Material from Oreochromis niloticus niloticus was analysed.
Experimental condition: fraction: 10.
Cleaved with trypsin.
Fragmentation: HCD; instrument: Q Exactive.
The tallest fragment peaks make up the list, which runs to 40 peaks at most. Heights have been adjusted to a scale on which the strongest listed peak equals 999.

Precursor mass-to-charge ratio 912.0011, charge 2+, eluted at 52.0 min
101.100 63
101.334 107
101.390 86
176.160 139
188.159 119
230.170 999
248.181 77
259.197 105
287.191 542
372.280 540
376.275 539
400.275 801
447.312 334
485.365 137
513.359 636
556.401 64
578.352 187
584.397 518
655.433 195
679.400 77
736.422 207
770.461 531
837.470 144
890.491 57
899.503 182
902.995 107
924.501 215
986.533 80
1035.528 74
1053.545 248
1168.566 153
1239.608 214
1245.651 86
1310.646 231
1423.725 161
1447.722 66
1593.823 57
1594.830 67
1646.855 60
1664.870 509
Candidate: [TMT6plex]-GILAADESTGTMAK[TMT6plex] (99%)
Mods: a TMT 6/10/11-plex tag on the N-terminus and a TMT 6/10/11-plex tag on K14
Molecular formula: C72[13C]8H137N17[15N]2O26S
Error: -1.9 ppm
Share of listed intensity explained: 86%
Protein match: Fructose-bisphosphate aldolase (ALDOB, A0A669CWB8)
Position in protein: 84-97
Taxon: Oreochromis niloticus
Residues whose order the peaks leave open: none
Ion assignments:
101.100 63 <?>
101.334 107 <?>
101.390 86 <?>
176.160 139 <?>
188.159 119 <?>
230.170 999 <intact tag>
248.181 77 <?>
259.197 105 <a1>
287.191 542 <b1>
372.280 540 <a2>
376.275 539 <y1>
400.275 801 <b2>
447.312 334 <y2>
485.365 137 <a3>
513.359 636 <b3>
556.401 64 <a4>
578.352 187 <y3>
584.397 518 <b4>
655.433 195 <b5>
679.400 77 <y4>
736.422 207 <y5>
770.461 531 <b6>
837.470 144 <y6>
890.491 57 <?>
899.503 182 <b7>
902.995 107 <parent-H2O++>
924.501 215 <y7>
986.533 80 <b8>
1035.528 74 <y8-H2O>
1053.545 248 <y8>
1168.566 153 <y9>
1239.608 214 <y10>
1245.651 86 <b11>
1310.646 231 <y11>
1423.725 161 <y12>
1447.722 66 <b13>
1593.823 57 <?>
1594.830 67 <?>
1646.855 60 <?>
1664.870 509 <?>